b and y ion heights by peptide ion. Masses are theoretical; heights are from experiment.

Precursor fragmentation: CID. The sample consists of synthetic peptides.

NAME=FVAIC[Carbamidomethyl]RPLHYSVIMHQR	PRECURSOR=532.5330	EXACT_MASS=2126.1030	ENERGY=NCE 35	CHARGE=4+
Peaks
m/z = 175.119 y = 0.01 assignment = y1+
m/z = 191.097 y = 0.01 assignment = y4+++
m/z = 247.144 y = 0.11 assignment = b2+
m/z = 261.815 y = 0.01 assignment = y6+++
m/z = 286.142 y = 0.01 assignment = y4++
m/z = 303.178 y = 0.01 assignment = y2+
m/z = 318.181 y = 0.03 assignment = b3+
m/z = 342.684 y = 0.01 assignment = y5++
m/z = 345.180 y = 0.01 assignment = y8+++
m/z = 365.536 y = 0.01 assignment = b9+++
m/z = 374.202 y = 0.01 assignment = b6++
m/z = 390.866 y = 0.01 assignment = y9+++
m/z = 392.218 y = 0.01 assignment = y6++
m/z = 419.890 y = 0.01 assignment = b10+++
m/z = 428.561 y = 0.01 assignment = y10+++
m/z = 431.265 y = 0.01 assignment = b4+
m/z = 435.734 y = 0.01 assignment = y7++
m/z = 440.236 y = 0.03 assignment = y3+
m/z = 479.271 y = 0.01 assignment = b8++
m/z = 517.266 y = 0.03 assignment = y8++
m/z = 519.618 y = 0.01 assignment = b13+++
m/z = 547.800 y = 0.01 assignment = b9++
m/z = 563.299 y = 0.01 assignment = b14+++
m/z = 566.289 y = 0.01 assignment = y13+++
m/z = 571.277 y = 0.03 assignment = y4+
m/z = 585.795 y = 0.01 assignment = y9++
m/z = 591.296 y = 0.01 assignment = b5+
m/z = 608.985 y = 0.01 assignment = b15+++
m/z = 627.663 y = 1.00 assignment = y15+++
m/z = 642.338 y = 0.01 assignment = y10++
m/z = 651.671 y = 0.01 assignment = b16+++
m/z = 672.848 y = 0.01 assignment = b11++
m/z = 684.361 y = 0.03 assignment = y5+
m/z = 690.864 y = 0.03 assignment = y11++
m/z = 722.382 y = 0.03 assignment = b12++
m/z = 747.397 y = 0.01 assignment = b6+
m/z = 778.924 y = 0.03 assignment = b13++
m/z = 783.429 y = 0.01 assignment = y6+
m/z = 844.444 y = 0.01 assignment = b14++
m/z = 844.450 y = 0.01 assignment = b7+
m/z = 848.930 y = 0.01 assignment = y13++
m/z = 870.461 y = 0.02 assignment = y7+
m/z = 905.472 y = 0.01 assignment = y14++
m/z = 940.990 y = 0.01 assignment = y15++
m/z = 957.534 y = 0.01 assignment = b8+
m/z = 990.525 y = 0.01 assignment = y16++
m/z = 1033.525 y = 0.01 assignment = y8+
m/z = 1094.593 y = 0.01 assignment = b9+
m/z = 1170.584 y = 0.01 assignment = y9+
m/z = 1443.757 y = 0.01 assignment = b12+
m/z = 1687.881 y = 0.01 assignment = b14+

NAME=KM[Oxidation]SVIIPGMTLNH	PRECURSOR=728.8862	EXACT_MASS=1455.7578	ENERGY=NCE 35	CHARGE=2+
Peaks
m/z = 270.120 y = 0.05 assignment = y2+
m/z = 276.138 y = 0.02 assignment = b2+
m/z = 363.170 y = 0.01 assignment = b3+
m/z = 383.204 y = 0.04 assignment = y3+
m/z = 385.187 y = 0.01 assignment = y7++
m/z = 393.233 y = 0.01 assignment = b7++
m/z = 462.238 y = 0.04 assignment = b4+
m/z = 484.251 y = 0.04 assignment = y4+
m/z = 487.264 y = 0.03 assignment = b9++
m/z = 498.271 y = 0.01 assignment = y9++
m/z = 537.788 y = 0.02 assignment = b10++
m/z = 575.322 y = 0.08 assignment = b5+
m/z = 591.321 y = 0.02 assignment = y11++
m/z = 594.330 y = 0.11 assignment = b11++
m/z = 615.292 y = 0.08 assignment = y5+
m/z = 651.351 y = 0.05 assignment = b12++
m/z = 664.839 y = 0.38 assignment = y12++
m/z = 672.313 y = 0.06 assignment = y6+
m/z = 688.406 y = 0.62 assignment = b6+
m/z = 769.366 y = 1.00 assignment = y7+
m/z = 785.459 y = 0.03 assignment = b7+
m/z = 842.480 y = 0.02 assignment = b8+
m/z = 882.450 y = 0.21 assignment = y8+
m/z = 973.521 y = 0.04 assignment = b9+
m/z = 995.534 y = 0.18 assignment = y9+
m/z = 1074.569 y = 0.02 assignment = b10+
m/z = 1094.603 y = 0.03 assignment = y10+
m/z = 1181.635 y = 0.09 assignment = y11+
m/z = 1187.653 y = 0.08 assignment = b11+
m/z = 1301.696 y = 0.40 assignment = b12+
m/z = 1328.670 y = 0.07 assignment = y12+

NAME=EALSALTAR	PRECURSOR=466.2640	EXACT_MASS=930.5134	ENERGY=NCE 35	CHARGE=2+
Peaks
m/z = 175.119 y = 0.05 assignment = y1+
m/z = 201.087 y = 0.08 assignment = b2+
m/z = 230.648 y = 0.01 assignment = y4++
m/z = 246.156 y = 0.32 assignment = y2+
m/z = 266.166 y = 0.01 assignment = y5++
m/z = 309.682 y = 0.03 assignment = y6++
m/z = 314.171 y = 0.07 assignment = b3+
m/z = 347.204 y = 1.00 assignment = y3+
m/z = 366.224 y = 0.24 assignment = y7++
m/z = 401.203 y = 0.04 assignment = b4+
m/z = 460.288 y = 0.79 assignment = y4+
m/z = 472.240 y = 0.01 assignment = b5+
m/z = 531.325 y = 0.53 assignment = y5+
m/z = 585.324 y = 0.04 assignment = b6+
m/z = 618.357 y = 0.52 assignment = y6+
m/z = 686.372 y = 0.02 assignment = b7+
m/z = 731.441 y = 0.14 assignment = y7+
m/z = 757.409 y = 0.01 assignment = b8+
m/z = 802.478 y = 0.01 assignment = y8+

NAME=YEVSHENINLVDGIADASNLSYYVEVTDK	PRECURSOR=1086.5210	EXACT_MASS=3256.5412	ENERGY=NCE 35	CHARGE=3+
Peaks
m/z = 363.187 y = 0.17 assignment = y3+
m/z = 373.161 y = 0.01 assignment = b6++
m/z = 392.182 y = 0.01 assignment = b3+
m/z = 427.219 y = 0.01 assignment = y7++
m/z = 430.183 y = 0.01 assignment = b7++
m/z = 462.256 y = 0.12 assignment = y4+
m/z = 508.750 y = 0.01 assignment = y8++
m/z = 543.746 y = 0.05 assignment = b9++
m/z = 552.266 y = 0.01 assignment = y9++
m/z = 591.298 y = 0.30 assignment = y5+
m/z = 616.273 y = 0.01 assignment = b5+
m/z = 649.822 y = 0.02 assignment = b11++
m/z = 690.367 y = 0.24 assignment = y6+
m/z = 707.336 y = 0.03 assignment = b12++
m/z = 709.346 y = 0.01 assignment = y12++
m/z = 735.847 y = 0.15 assignment = b13++
m/z = 745.315 y = 0.03 assignment = b6+
m/z = 792.389 y = 0.17 assignment = b14++
m/z = 802.378 y = 0.02 assignment = y14++
m/z = 827.907 y = 0.12 assignment = b15++
m/z = 837.896 y = 0.08 assignment = y15++
m/z = 853.430 y = 0.47 assignment = y7+
m/z = 859.358 y = 0.05 assignment = b7+
m/z = 885.421 y = 0.23 assignment = b16++
m/z = 894.439 y = 0.03 assignment = y16++
m/z = 920.939 y = 0.11 assignment = b17++
m/z = 922.949 y = 0.06 assignment = y17++
m/z = 964.455 y = 0.28 assignment = b18++
m/z = 972.442 y = 0.21 assignment = b8+
m/z = 980.463 y = 0.13 assignment = y18++
m/z = 1016.494 y = 0.45 assignment = y8+
m/z = 1021.477 y = 0.21 assignment = b19++
m/z = 1029.997 y = 0.12 assignment = y19++
m/z = 1078.019 y = 0.11 assignment = b20++
m/z = 1103.526 y = 1.00 assignment = y9+
m/z = 1121.535 y = 0.14 assignment = b21++
m/z = 1143.560 y = 0.04 assignment = y21++
m/z = 1199.569 y = 0.23 assignment = b10+
m/z = 1203.066 y = 0.24 assignment = b22++
m/z = 1216.610 y = 0.31 assignment = y10+
m/z = 1284.598 y = 0.32 assignment = b23++
m/z = 1298.638 y = 0.22 assignment = b11+
m/z = 1321.645 y = 0.01 assignment = y24++
m/z = 1330.652 y = 0.43 assignment = y11+
m/z = 1334.132 y = 0.52 assignment = b24++
m/z = 1390.175 y = 0.10 assignment = y25++
m/z = 1398.654 y = 0.34 assignment = b25++
m/z = 1413.664 y = 0.20 assignment = b12+
m/z = 1417.685 y = 0.55 assignment = y12+
m/z = 1433.691 y = 0.04 assignment = y26++
m/z = 1448.188 y = 0.56 assignment = b26++
m/z = 1470.686 y = 0.07 assignment = b13+
m/z = 1488.722 y = 0.15 assignment = y13+
m/z = 1498.712 y = 0.11 assignment = b27++
m/z = 1547.746 y = 0.02 assignment = y28++
m/z = 1556.225 y = 0.09 assignment = b28++
m/z = 1583.770 y = 0.17 assignment = b14+
m/z = 1603.749 y = 0.26 assignment = y14+
m/z = 1654.807 y = 0.06 assignment = b15+
m/z = 1674.786 y = 0.20 assignment = y15+
m/z = 1769.834 y = 0.03 assignment = b16+
m/z = 1787.870 y = 0.01 assignment = y16+
m/z = 1840.871 y = 0.02 assignment = b17+
m/z = 1844.891 y = 0.02 assignment = y17+
m/z = 1927.903 y = 0.01 assignment = b18+
m/z = 1959.918 y = 0.02 assignment = y18+

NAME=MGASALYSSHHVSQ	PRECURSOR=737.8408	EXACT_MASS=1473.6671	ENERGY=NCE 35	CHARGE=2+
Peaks
m/z = 234.108 y = 0.10 assignment = y2+
m/z = 260.106 y = 0.03 assignment = b3+
m/z = 333.177 y = 0.02 assignment = y3+
m/z = 347.138 y = 0.03 assignment = b4+
m/z = 391.183 y = 0.01 assignment = y7++
m/z = 418.175 y = 0.07 assignment = b5+
m/z = 470.236 y = 0.12 assignment = y4+
m/z = 503.227 y = 0.05 assignment = b10++
m/z = 529.257 y = 0.02 assignment = y9++
m/z = 531.260 y = 0.11 assignment = b6+
m/z = 564.775 y = 0.04 assignment = y10++
m/z = 571.756 y = 0.24 assignment = b11++
m/z = 607.295 y = 0.55 assignment = y5+
m/z = 608.291 y = 0.22 assignment = y11++
m/z = 621.290 y = 0.71 assignment = b12++
m/z = 643.810 y = 0.12 assignment = y12++
m/z = 664.806 y = 1.00 assignment = b13++
m/z = 672.321 y = 0.14 assignment = y13++
m/z = 694.323 y = 0.31 assignment = b7+
m/z = 694.327 y = 0.31 assignment = y6+
m/z = 781.355 y = 0.60 assignment = b8+
m/z = 781.359 y = 0.60 assignment = y7+
m/z = 868.387 y = 0.01 assignment = b9+
m/z = 944.422 y = 0.90 assignment = y8+
m/z = 1005.446 y = 0.10 assignment = b10+
m/z = 1057.506 y = 0.40 assignment = y9+
m/z = 1128.543 y = 0.12 assignment = y10+
m/z = 1142.505 y = 0.22 assignment = b11+
m/z = 1215.575 y = 0.05 assignment = y11+
m/z = 1241.573 y = 0.42 assignment = b12+
m/z = 1286.612 y = 0.01 assignment = y12+
m/z = 1328.605 y = 0.07 assignment = b13+
m/z = 1343.634 y = 0.01 assignment = y13+

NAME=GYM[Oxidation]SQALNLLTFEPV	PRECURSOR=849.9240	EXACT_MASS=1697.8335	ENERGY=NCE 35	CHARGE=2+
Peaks
m/z = 344.182 y = 0.24 assignment = y3+
m/z = 368.127 y = 0.02 assignment = b3+
m/z = 455.159 y = 0.03 assignment = b4+
m/z = 491.250 y = 0.15 assignment = y4+
m/z = 583.218 y = 0.13 assignment = b5+
m/z = 592.298 y = 0.47 assignment = y5+
m/z = 654.255 y = 0.17 assignment = b6+
m/z = 705.382 y = 0.45 assignment = y6+
m/z = 767.339 y = 0.58 assignment = b7+
m/z = 818.466 y = 0.43 assignment = y7+
m/z = 881.382 y = 0.17 assignment = b8+
m/z = 932.509 y = 0.65 assignment = y8+
m/z = 994.466 y = 0.37 assignment = b9+
m/z = 1045.593 y = 0.22 assignment = y9+
m/z = 1107.550 y = 0.91 assignment = b10+
m/z = 1116.630 y = 0.26 assignment = y10+
m/z = 1208.598 y = 0.21 assignment = b11+
m/z = 1244.688 y = 0.03 assignment = y11+
m/z = 1331.721 y = 0.05 assignment = y12+
m/z = 1355.666 y = 0.62 assignment = b12+
m/z = 1484.709 y = 1.00 assignment = b13+
m/z = 1581.762 y = 0.01 assignment = b14+

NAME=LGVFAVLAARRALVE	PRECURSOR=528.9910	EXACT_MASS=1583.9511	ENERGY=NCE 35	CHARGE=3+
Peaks
m/z = 148.060 y = 0.01 assignment = y1+
m/z = 171.113 y = 0.06 assignment = b2+
m/z = 247.129 y = 0.04 assignment = y2+
m/z = 270.181 y = 0.13 assignment = b3+
m/z = 294.179 y = 0.01 assignment = y5++
m/z = 360.213 y = 0.01 assignment = y3+
m/z = 372.230 y = 0.02 assignment = y6++
m/z = 407.748 y = 0.02 assignment = y7++
m/z = 417.250 y = 0.04 assignment = b4+
m/z = 431.250 y = 0.01 assignment = y4+
m/z = 488.287 y = 0.04 assignment = b5+
m/z = 499.809 y = 0.10 assignment = y9++
m/z = 499.811 y = 0.10 assignment = b10++
m/z = 549.343 y = 0.34 assignment = y10++
m/z = 577.861 y = 0.01 assignment = b11++
m/z = 587.351 y = 0.02 assignment = y5+
m/z = 587.355 y = 0.02 assignment = b6+
m/z = 613.380 y = 0.01 assignment = b12++
m/z = 669.922 y = 0.02 assignment = b13++
m/z = 700.439 y = 0.02 assignment = b7+
m/z = 707.930 y = 0.84 assignment = y13++
m/z = 719.456 y = 0.07 assignment = b14++
m/z = 736.441 y = 1.00 assignment = y14++
m/z = 743.452 y = 0.01 assignment = y6+
m/z = 771.476 y = 0.01 assignment = b8+
m/z = 814.489 y = 0.01 assignment = y7+
m/z = 842.513 y = 0.01 assignment = b9+
m/z = 885.526 y = 0.01 assignment = y8+
m/z = 998.611 y = 0.01 assignment = y9+
m/z = 998.615 y = 0.01 assignment = b10+
m/z = 1097.679 y = 0.01 assignment = y10+